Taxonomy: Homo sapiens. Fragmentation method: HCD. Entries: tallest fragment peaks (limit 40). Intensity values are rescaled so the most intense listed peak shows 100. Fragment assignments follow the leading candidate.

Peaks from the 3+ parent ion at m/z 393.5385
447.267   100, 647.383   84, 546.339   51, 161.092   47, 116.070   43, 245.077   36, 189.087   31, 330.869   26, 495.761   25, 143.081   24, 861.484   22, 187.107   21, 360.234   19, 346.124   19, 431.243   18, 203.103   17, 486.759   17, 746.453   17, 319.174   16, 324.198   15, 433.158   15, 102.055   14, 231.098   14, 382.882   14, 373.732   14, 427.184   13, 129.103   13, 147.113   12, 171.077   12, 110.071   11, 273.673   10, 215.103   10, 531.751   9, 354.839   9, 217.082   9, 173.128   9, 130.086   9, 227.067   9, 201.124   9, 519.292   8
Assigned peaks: 147.113 y1+ +K, 360.234 y3+ +GR, 447.267 y4+ +S, 546.339 y5+ +V, 273.673 y5++, 647.383 y6+ +T, 324.198 y6++, 746.453 y7+ +V, 373.732 y7++, 861.484 y8+ +D, 431.243 y8++, 495.761 y9++ +E, 189.087 b2+ +ST, 433.158 b4+ +ED, 129.103 y1-H2O+, 130.086 y1-NH3+, 486.759 y9-H2O++, 171.077 b2-H2O+, 161.092 a2+, 173.128 VT-CO internal, 187.107 VS internal, 201.124 VT internal, 203.103 TE-CO internal, 215.103 DV internal, 217.082 ED-CO internal, 227.067 ED-H2O internal, 231.098 TE internal, 245.077 ED internal, 346.124 TED internal, 102.055 imm. E
Best match: STEDVTVSGRK (confidence 0.99)
Mods: none
Chemical formula: C47H83N15O20
Calculated mass: 1177.5939 Da
Error: -0.2 ppm
Backbone bonds with an ion: 8 of 10
Source protein: Chloride intracellular channel protein 6 (CLIC6, Q96NY7)
Protein's organism: Homo sapiens
Observed mass: 1177.594 Da
Residues whose order the peaks leave open: S1-T2, G9-R10